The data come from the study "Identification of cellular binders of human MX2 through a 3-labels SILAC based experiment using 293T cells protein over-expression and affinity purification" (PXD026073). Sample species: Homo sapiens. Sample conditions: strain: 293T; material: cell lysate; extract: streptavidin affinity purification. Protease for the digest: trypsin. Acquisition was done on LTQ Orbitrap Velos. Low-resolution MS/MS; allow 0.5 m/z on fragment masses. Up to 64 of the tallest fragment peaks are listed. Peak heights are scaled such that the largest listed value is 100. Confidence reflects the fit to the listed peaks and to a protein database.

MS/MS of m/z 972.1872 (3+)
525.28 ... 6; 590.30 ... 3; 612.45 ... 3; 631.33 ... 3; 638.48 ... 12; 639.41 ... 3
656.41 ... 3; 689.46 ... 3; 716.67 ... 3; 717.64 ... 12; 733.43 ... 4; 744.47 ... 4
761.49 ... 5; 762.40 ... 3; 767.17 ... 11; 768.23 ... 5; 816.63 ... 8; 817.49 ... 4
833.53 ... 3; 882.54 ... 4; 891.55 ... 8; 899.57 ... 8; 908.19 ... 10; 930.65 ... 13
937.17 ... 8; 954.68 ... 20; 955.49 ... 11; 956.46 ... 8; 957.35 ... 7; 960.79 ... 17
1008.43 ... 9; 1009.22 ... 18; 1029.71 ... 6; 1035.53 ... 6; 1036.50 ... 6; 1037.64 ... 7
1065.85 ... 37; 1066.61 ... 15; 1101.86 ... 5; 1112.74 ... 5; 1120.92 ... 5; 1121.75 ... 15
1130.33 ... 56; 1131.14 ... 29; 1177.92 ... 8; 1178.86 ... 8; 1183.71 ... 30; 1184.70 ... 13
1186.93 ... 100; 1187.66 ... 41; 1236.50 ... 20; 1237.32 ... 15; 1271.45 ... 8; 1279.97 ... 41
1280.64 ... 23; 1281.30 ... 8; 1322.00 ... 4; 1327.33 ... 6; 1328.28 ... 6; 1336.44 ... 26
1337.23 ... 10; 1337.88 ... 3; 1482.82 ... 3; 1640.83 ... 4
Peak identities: 525.28 [b(5)-H2O] | 612.45 [y(6)] | 638.48 [y(12)^2 or b(6)-H2O] | 656.41 [b(6)] | 717.64 [y(14)^2] | 767.17 [y(15)^2] | 816.63 [y(16)^2] | 899.57 [b(8)] | 930.65 [y(18)^2] | 1008.43 [y(20)^2] | 1065.85 [y(21)^2] | 1121.75 [y(10)] | 1130.33 [y(22)^2] | 1177.92 [y(23)-H2O^2] | 1186.93 [y(23)^2] | 1236.50 [y(24)^2] | 1279.97 [y(25)^2] | 1336.44 [y(26)^2]
Best hit: DQLSVLENGVDIVVGTPGR(+10.01)LDDLVSTGK(+8.01)
Match confidence: 99%
Molecular formula: C112[13C]12H210N28[15N]6O45; Theoretical neutral mass: 2913.5414 Da; Precursor error: -0.6 ppm; Matched intensity: 48%; Bonds covered: 13 of 27; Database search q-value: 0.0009; Taxon: Homo sapiens; Observed mass: 2913.540 Da; Order taken from the database: D1-Q2, G9-V10, D11-I12, G15-G18, R19-D22, L23-K28